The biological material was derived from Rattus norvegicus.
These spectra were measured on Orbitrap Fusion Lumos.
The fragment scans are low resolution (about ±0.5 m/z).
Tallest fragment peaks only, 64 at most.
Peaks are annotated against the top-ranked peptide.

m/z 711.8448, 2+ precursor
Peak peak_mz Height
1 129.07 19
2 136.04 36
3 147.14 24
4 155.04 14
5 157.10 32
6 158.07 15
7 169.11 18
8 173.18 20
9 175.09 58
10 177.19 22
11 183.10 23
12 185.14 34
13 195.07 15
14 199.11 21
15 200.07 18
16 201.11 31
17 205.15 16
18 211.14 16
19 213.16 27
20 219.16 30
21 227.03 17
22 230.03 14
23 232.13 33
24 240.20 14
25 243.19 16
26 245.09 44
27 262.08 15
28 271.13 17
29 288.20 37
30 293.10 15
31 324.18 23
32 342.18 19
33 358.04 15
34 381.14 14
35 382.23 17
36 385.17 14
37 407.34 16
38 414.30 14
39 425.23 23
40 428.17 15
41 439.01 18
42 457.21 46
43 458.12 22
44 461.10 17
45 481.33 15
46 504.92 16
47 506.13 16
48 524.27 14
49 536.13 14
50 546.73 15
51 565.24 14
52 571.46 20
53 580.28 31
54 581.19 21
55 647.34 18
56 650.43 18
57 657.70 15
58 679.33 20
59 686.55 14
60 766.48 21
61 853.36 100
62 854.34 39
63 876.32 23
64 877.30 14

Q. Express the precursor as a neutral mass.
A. The value is 1421.675 Da, the product of (m/z − 1.00728) and 2.

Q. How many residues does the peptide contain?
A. Peptide length = 12 residues.

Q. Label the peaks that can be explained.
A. 175.09: y1; 288.20: y2; 580.28: y4; 679.33: y5; 766.48: y6; 853.36: y7; 213.16: b2; 342.18: b3; 457.21: b4; 157.10: y1-H2O; 271.13: y2-NH3; 195.07: b2-H2O; 324.18: b3-H2O; 185.14: a2; 136.04: imm. Y; 854.34: y7 isotope

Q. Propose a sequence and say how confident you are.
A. (-nh3)-QTEDISSVYEIR (confident, 99%)

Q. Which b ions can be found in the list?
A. b2, b3 and b4.

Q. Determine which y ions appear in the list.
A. y1, y2, y4, y5, y6 and y7.